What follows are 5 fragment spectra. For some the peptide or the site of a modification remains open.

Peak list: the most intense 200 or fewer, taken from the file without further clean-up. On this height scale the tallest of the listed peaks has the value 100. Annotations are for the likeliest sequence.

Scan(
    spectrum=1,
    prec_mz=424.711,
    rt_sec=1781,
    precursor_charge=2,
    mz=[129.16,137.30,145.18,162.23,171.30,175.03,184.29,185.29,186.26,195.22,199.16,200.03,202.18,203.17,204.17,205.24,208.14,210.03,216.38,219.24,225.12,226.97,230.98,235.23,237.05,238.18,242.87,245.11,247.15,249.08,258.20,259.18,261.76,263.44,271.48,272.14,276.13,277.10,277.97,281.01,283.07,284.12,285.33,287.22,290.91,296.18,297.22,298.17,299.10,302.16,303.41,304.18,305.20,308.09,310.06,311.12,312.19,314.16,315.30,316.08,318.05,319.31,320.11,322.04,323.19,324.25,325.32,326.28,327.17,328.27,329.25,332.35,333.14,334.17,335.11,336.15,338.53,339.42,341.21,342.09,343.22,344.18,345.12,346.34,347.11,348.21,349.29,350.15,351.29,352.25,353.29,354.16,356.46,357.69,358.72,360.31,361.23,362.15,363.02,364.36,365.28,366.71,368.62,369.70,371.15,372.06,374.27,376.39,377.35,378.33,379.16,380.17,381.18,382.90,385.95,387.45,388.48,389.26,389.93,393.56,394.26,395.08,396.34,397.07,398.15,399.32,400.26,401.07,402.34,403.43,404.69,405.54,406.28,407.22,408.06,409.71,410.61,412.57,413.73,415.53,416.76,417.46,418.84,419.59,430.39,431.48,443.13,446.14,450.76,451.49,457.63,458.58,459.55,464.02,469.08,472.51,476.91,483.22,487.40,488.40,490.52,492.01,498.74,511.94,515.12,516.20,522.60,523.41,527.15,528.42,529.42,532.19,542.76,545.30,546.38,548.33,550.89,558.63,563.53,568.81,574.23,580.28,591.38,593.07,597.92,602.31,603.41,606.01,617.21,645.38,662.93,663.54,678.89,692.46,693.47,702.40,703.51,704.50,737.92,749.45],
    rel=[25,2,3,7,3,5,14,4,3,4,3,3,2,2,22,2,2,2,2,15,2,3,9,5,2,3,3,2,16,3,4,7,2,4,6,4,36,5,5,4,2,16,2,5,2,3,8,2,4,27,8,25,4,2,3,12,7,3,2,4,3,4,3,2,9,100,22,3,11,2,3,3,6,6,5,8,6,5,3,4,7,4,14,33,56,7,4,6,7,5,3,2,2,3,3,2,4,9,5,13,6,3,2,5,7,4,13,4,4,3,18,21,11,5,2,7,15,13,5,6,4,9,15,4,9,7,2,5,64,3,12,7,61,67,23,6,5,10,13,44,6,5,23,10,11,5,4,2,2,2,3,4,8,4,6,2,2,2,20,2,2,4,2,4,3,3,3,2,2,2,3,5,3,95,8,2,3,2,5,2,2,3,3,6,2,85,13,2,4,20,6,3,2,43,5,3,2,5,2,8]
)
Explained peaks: a(1) or y(1)-18 = 129.16, y(2) = 204.17, a(2) = 276.13, b(2) = 304.18, y(6)^2+ = 347.11, p-18^2+ = 415.53, y(4) = 430.39, y(5) = 545.30, y(5) iso1 = 546.38, b(5) = 645.38, y(6) = 692.46, y(6) iso1 = 693.47
ID: [+57.0215]-VFDPEGK
Conf.: doubtful, 35%
Also possible: VFDPE[+57.0215]GK (doubtful, 5%)
Precursor neutral mass: 847.407 Da

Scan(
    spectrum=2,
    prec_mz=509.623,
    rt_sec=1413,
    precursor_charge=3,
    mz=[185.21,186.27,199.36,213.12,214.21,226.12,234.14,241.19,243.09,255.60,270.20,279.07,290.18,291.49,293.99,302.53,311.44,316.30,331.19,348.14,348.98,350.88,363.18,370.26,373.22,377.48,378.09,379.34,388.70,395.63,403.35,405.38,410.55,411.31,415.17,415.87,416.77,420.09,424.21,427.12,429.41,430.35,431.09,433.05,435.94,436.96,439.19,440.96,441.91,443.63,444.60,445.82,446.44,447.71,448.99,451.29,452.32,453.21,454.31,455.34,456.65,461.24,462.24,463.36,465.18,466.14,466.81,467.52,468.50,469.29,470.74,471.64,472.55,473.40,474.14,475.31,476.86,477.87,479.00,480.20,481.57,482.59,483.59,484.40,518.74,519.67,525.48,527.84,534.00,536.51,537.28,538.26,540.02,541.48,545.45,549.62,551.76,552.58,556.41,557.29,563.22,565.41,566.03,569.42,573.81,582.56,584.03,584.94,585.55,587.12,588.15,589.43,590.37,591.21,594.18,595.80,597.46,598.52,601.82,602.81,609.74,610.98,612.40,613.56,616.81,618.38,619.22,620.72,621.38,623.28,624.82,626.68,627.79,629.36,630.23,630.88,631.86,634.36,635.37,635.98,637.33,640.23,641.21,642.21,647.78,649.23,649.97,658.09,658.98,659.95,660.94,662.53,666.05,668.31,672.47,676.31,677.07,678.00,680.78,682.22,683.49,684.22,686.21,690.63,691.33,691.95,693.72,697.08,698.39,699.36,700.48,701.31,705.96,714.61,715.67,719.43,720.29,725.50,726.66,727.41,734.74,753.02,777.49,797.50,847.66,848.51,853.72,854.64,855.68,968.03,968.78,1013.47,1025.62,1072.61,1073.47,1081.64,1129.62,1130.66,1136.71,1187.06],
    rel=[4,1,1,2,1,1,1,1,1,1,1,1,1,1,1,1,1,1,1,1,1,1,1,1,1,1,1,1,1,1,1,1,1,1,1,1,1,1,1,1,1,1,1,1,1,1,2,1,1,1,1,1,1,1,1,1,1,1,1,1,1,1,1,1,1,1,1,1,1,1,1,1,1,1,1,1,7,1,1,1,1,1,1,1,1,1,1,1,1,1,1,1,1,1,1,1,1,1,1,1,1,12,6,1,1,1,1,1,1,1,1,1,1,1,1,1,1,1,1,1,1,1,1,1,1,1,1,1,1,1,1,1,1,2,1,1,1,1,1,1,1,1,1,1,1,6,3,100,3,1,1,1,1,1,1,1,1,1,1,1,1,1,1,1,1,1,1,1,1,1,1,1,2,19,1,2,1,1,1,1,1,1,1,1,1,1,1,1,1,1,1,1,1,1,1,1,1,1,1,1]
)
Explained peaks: a(2) = 185.21, b(2) = 213.12, y(12)^3+ = 476.86, y(9)^2+ = 565.41, y(11)^2+ = 658.09, y(12)^2+ = 714.61
ID: VLGKPK[+57.0215]QEELNSK
Conf.: tentative, 55%
Also possible: VLGKPKQE[+57.0215]ELNSK (doubtful, 10%)
Precursor neutral mass: 1525.847 Da

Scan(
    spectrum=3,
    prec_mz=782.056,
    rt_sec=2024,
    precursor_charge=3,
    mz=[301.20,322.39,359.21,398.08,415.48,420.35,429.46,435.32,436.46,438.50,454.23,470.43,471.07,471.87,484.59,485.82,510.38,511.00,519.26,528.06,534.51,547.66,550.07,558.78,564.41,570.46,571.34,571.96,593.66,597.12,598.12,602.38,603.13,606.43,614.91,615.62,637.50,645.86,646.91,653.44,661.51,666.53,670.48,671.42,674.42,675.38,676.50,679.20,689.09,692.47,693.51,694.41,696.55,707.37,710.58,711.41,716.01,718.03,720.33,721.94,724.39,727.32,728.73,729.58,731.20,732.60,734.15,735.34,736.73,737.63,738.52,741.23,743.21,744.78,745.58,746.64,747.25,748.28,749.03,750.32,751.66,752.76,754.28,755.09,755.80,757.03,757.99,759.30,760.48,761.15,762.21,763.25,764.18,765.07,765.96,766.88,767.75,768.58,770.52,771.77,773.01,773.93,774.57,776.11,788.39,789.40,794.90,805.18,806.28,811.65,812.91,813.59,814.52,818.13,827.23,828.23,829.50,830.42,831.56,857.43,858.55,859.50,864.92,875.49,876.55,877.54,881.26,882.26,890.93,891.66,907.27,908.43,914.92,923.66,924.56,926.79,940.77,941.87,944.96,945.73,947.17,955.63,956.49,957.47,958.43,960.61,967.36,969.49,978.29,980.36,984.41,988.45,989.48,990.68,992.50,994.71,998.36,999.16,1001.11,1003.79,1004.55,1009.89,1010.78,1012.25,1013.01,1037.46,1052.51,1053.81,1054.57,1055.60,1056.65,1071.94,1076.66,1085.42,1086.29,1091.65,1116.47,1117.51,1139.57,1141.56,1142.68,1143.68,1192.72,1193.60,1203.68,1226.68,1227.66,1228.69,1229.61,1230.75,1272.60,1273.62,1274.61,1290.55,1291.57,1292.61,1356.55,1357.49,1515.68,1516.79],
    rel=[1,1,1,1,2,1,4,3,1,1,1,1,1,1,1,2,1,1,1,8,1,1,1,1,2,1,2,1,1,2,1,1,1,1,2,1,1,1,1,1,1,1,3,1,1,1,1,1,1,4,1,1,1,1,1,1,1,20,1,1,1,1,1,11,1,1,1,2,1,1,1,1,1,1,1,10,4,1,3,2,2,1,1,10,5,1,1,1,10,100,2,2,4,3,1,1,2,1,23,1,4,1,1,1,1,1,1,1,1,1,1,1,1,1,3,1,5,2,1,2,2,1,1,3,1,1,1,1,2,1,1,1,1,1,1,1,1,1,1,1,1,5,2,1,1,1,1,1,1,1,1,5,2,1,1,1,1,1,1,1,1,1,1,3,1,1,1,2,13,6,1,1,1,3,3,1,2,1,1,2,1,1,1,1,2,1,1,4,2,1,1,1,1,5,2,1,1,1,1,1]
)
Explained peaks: y(3) = 435.32, y(3) iso1 = 436.46, y(8)^2+ = 528.06, y(9)^2+ = 571.34, y(5) = 692.47, y(5) iso1 = 693.51, b(18)-18^3+ = 718.03, a(6) = 760.48, b(14)^2+ = 827.23, y(6) = 829.50, y(6) iso1 = 830.42, b(7)-18 = 857.43, b(7) = 875.49, b(7) iso1 = 876.55, b(16)^2+ = 955.63, b(8) = 988.45, b(8) iso1 = 989.48, b(17)^2+ = 1012.25, y(8) = 1054.57, y(8) iso1 = 1055.60, b(9) = 1116.47, b(9) iso1 = 1117.51, y(9) = 1141.56, y(9) iso1 = 1142.68, y(10) = 1228.69, y(10) iso1 = 1229.61, b(11) = 1290.55, b(11) iso1 = 1291.57
ID: [+57.0215]-IRENM[+15.9949]ASLQSSPQHQELFR
Conf.: leaning, 70%
Precursor neutral mass: 2343.146 Da

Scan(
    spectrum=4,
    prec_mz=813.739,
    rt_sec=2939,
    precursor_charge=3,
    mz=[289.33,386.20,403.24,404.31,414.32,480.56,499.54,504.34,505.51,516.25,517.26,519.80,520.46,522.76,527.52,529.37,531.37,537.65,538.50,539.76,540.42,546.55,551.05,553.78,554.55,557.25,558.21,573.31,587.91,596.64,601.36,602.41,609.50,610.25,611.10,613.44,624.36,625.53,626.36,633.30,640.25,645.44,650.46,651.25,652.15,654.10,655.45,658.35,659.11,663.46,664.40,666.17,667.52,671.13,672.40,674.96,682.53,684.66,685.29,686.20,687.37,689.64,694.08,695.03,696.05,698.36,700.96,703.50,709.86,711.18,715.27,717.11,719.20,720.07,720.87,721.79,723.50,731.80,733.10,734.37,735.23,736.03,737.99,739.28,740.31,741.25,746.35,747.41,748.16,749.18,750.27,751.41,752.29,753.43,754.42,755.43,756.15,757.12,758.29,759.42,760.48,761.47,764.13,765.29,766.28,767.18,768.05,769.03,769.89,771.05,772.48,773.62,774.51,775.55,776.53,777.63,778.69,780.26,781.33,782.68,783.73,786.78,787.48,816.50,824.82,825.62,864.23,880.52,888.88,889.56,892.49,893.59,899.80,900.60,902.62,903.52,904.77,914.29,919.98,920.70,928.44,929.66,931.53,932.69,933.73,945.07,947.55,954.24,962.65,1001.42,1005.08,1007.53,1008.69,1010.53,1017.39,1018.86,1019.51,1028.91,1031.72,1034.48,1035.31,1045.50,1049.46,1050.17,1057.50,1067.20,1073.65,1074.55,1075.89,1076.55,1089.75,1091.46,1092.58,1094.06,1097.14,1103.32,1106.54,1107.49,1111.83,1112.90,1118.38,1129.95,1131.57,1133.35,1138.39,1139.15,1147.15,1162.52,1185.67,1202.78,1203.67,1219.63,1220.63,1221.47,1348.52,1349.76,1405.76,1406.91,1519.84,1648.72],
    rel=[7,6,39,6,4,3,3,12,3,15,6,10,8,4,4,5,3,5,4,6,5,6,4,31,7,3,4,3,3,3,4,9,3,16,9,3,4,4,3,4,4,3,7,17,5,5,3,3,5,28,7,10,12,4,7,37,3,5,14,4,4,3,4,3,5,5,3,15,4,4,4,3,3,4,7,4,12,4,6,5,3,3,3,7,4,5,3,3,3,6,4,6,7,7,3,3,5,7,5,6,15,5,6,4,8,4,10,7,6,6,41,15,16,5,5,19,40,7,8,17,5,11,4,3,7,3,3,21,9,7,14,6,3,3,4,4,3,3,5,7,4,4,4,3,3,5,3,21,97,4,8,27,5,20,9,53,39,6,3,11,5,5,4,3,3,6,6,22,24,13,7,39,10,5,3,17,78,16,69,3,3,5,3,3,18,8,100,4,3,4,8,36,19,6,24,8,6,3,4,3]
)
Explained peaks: b(9)^2+ = 553.78, b(10)^2+ = 610.25, y(5) = 663.46, y(5) iso1 = 664.40, b(11)^2+ = 674.96, y(6) = 776.53, b(14)^2+ = 888.88, y(7) = 962.65, b(16)^2+ = 1018.86, y(8)-17 = 1074.55, y(8) = 1091.46, y(8) iso1 = 1092.58, b(10) = 1219.63, b(11) = 1348.52
ID: ILPRMHEDINEEWISD[+57.0215]KTR
Conf.: leaning, 70%
Precursor neutral mass: 2438.195 Da

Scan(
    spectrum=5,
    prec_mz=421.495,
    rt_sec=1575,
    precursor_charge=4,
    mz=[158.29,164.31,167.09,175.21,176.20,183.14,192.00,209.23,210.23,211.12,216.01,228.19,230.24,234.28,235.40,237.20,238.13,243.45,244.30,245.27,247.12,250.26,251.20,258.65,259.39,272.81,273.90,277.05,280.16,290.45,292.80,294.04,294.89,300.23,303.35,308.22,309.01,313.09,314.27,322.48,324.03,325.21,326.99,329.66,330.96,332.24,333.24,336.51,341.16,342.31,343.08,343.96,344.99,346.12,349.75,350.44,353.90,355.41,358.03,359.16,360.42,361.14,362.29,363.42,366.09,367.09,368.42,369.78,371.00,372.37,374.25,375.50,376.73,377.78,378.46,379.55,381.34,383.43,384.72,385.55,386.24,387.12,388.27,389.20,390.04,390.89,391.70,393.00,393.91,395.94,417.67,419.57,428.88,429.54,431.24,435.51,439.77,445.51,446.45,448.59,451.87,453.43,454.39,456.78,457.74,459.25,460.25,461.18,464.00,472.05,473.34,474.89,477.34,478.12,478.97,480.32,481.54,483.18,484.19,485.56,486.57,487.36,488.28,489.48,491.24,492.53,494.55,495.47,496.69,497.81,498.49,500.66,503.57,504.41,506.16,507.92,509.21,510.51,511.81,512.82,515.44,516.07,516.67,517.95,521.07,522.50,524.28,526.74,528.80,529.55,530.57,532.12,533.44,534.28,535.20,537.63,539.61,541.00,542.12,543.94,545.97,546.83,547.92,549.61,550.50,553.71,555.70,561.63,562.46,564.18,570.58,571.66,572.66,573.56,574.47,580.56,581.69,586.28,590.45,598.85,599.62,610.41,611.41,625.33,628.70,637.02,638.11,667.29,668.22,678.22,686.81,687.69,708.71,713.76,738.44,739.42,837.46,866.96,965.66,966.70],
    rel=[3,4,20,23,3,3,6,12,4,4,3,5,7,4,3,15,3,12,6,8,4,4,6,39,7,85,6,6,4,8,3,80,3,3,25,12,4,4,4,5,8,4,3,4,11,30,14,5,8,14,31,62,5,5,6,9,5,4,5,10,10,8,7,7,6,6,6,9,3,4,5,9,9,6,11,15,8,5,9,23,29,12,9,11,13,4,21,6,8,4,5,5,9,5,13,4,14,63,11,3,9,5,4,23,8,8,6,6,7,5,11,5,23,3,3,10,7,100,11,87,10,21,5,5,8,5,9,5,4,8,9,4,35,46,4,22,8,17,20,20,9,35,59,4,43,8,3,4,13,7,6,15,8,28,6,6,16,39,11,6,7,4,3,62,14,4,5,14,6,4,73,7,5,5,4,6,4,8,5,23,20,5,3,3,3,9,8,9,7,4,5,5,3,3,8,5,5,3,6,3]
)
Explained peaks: -
ID: none found
Precursor neutral mass: 1681.951 Da

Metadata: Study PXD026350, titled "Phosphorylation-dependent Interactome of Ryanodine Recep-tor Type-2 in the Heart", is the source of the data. Species of origin: Mus musculus. The study maps proteins that bind the cardiac ryanodine receptor RyR2 in mouse ventricles and asks how phosphorylation at serine 2814 changes these interactions. Wild-type ventricular lysates were pulled down with anti-RyR2 antibody, IgG isotype control or beads only. Parallel anti-RyR2 pull-downs were done from wild-type, S2814A (non-phosphorylatable) and S2814D (phosphomimetic) knock-in mice. Sample details: material: heart ventricle lysate; treatment: no antibody (beads only). The protease used was trypsin. Data were collected with CID fragmentation on LTQ Orbitrap Discovery. Fragments were measured at unit resolution, so match them within 0.5 m/z.